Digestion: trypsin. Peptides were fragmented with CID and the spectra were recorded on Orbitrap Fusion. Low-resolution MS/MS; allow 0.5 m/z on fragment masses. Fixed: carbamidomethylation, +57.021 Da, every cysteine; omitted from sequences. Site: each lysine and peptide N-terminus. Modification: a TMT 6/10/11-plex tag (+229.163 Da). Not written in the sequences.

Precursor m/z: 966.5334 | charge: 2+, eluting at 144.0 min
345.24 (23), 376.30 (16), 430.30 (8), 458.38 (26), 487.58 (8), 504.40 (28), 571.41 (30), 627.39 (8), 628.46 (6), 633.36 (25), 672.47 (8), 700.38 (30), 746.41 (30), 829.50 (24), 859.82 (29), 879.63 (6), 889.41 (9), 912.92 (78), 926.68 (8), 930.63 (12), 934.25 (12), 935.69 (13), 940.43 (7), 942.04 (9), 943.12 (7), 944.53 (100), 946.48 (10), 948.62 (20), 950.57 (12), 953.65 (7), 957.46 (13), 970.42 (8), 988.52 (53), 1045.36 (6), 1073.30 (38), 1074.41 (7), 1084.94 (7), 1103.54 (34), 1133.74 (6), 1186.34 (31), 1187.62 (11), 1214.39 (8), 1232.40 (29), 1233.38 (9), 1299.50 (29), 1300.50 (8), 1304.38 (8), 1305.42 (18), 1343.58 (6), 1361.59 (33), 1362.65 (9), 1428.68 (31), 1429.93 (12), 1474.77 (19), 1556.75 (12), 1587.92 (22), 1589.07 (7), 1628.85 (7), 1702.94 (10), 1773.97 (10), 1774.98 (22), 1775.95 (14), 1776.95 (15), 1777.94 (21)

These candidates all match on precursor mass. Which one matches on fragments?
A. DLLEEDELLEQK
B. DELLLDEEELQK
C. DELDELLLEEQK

Candidate A: DLLEEDELLEQK. b and y ions that find a matching peak: 22 for A, 10 for B and 10 for C.

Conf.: 99%
Fragment ions:
345.24	b1+
376.30	y1+
430.30	a2+
458.38	b2+
504.40	y2+
571.41	b3+
633.36	y3+
700.38	b4+
746.41	y4+
829.50	b5+
944.53	b6+
957.46	parent-H2O++
988.52	y6+
1045.36	a7+
1073.30	b7+
1074.41	b7+ isotope
1103.54	y7+
1186.34	b8+
1232.40	y8+
1233.38	y8+ isotope
1299.50	b9+
1300.50	b9+ isotope
1343.58	y9-H2O+
1361.59	y9+
1362.65	y9+ isotope
1428.68	b10+
1474.77	y10+
1556.75	b11+
1587.92	y11+
1589.07	y11+ isotope